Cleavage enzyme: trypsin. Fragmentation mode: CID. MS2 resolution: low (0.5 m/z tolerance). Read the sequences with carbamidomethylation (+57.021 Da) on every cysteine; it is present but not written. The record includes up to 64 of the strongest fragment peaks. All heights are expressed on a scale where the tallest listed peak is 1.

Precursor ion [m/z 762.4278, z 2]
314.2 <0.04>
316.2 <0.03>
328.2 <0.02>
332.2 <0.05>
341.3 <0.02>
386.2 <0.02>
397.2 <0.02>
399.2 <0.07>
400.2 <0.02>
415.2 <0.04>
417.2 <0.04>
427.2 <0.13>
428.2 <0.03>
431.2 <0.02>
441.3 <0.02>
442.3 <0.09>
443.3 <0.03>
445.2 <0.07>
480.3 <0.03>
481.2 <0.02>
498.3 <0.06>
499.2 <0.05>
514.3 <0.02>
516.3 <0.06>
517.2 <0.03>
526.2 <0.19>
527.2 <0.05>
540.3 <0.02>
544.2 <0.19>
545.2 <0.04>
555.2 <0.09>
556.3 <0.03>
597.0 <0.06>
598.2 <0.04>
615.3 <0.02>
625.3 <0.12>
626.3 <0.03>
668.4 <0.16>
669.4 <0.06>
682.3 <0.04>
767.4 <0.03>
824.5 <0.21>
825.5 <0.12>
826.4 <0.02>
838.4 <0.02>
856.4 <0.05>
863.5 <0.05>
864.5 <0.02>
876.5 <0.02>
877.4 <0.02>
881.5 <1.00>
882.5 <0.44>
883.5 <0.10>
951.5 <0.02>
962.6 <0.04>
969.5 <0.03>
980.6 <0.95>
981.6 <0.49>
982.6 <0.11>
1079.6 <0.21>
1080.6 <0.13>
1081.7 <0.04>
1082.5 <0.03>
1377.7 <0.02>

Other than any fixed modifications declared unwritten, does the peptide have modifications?
The answer is no.

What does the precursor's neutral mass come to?
Using (m/z − 1.00728) × 2, the mass is 1522.841 Da.

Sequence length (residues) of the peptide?
Its length is 15 residues.

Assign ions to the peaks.
341.3 (y3), 442.3 (y4), 555.2 (y5), 668.4 (y6), 767.4 (y7), 824.5 (y8), 881.5 (y9), 980.6 (y10), 1079.6 (y11), 540.3 (y11(2+)), 597.0 (y12(2+)), 332.2 (b3), 445.2 (b4), 544.2 (b5), 856.4 (b9), 969.5 (b10), 863.5 (y9-H2O), 962.6 (y10-H2O), 314.2 (b3-H2O), 427.2 (b4-H2O), 526.2 (b5-H2O), 625.3 (b6-H2O), 682.3 (b7-H2O), 838.4 (b9-H2O), 951.5 (b10-H2O), 417.2 (a4), 516.3 (a5), 615.3 (a6), 443.3 (y4 13C), 527.2 (b5-H2O 13C), 545.2 (b5 13C), 556.3 (y5 13C), 669.4 (y6 13C), 825.5 (y8 13C), 882.5 (y9 13C), 981.6 (y10 13C), 1080.6 (y11 13C)

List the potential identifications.
  ESDLVVGGVLITGHK	99%

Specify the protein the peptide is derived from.
Alanine dehydrogenase (B9G79_06870, A0A1Z3N754, Bdellovibrio bacteriovorus), residues 231 to 245.